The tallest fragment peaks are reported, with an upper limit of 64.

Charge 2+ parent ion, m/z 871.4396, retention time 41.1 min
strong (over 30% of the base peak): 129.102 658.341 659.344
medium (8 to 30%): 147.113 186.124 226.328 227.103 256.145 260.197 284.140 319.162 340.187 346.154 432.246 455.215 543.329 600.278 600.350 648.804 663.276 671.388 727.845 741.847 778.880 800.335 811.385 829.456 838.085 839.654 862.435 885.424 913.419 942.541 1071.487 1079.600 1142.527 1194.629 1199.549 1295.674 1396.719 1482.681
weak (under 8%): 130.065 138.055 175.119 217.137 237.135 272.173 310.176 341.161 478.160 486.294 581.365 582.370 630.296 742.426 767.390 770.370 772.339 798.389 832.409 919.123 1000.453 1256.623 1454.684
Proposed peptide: GKC[Carbamidomethyl]TTDHISAAGPWLK (confident, 99%)
Monoisotopic mass: 1740.8617 Da | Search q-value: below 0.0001 | Taxon: Rattus norvegicus | Precursor neutral mass: 1740.865 Da
What each peak is:
129.102 y1-H2O
147.113 y1
186.124 b2
256.145 int. PW-CO
260.197 y2
284.140 int. PW
341.161 int. GPW
346.154 b3
478.160 int. C[Carbamidomethyl]TTD
543.329 y4
600.278 b12++
600.350 y5
648.804 b13++
663.276 b6
671.388 y6
741.847 b14++
742.426 y7
770.370 y14-NH3++
772.339 a7
778.880 y14++
798.389 b15++
800.335 b7
829.456 y8
862.435 precursor-H2O++
885.424 a8
913.419 b8
942.541 y9
1000.453 b9
1071.487 b10
1079.600 y10
1142.527 b11
1194.629 y11
1199.549 b12
1295.674 y12
1396.719 y13
1454.684 a14
1482.681 b14

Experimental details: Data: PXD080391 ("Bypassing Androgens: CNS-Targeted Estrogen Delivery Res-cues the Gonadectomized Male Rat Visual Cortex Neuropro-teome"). Taxon: Rattus norvegicus. Sample details: strain: Brown Norway; material: visual cortex; treatment: orchiectomy. Proteins were proteolysed with trypsin. Measured on Orbitrap Exploris 480.